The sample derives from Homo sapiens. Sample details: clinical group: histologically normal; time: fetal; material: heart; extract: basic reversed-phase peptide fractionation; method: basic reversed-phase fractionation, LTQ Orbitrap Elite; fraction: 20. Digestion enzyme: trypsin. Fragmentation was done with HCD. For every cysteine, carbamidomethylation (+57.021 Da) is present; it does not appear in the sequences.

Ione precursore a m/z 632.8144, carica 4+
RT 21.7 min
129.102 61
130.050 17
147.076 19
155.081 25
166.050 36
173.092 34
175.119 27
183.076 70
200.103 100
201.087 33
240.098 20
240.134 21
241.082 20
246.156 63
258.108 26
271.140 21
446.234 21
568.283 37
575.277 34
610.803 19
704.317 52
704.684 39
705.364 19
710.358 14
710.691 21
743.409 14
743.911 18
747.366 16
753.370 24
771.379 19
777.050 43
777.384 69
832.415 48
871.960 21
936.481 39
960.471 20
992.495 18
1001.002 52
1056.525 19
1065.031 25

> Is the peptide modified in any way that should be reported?
No, nothing to report.

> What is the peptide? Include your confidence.
- AQAEQEEQERLQKQKEEAEAR | 0.99

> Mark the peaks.
y1+ 175.12
y2+ 246.16
y4+ 446.23
y5+ 575.28
y6+ 704.32
y7+ 832.42
y8+ 960.47
y12++ 743.41
y14++ 871.96
y15++ 936.48
y16++ 1001.00
y17++ 1065.03
y17+++ 710.36
y18+++ 753.37
y19+++ 777.05
b2+ 200.10
b3+ 271.14
y16-NH3++ 992.50
y17-NH3++ 1056.53
b2-NH3+ 183.08
int. AE-CO 173.09
int. AE 201.09
int. EQ-H2O 240.10
int. EQ 258.11
y17+++ isotope 710.69
y12++ isotope 743.91
y19+++ isotope 777.38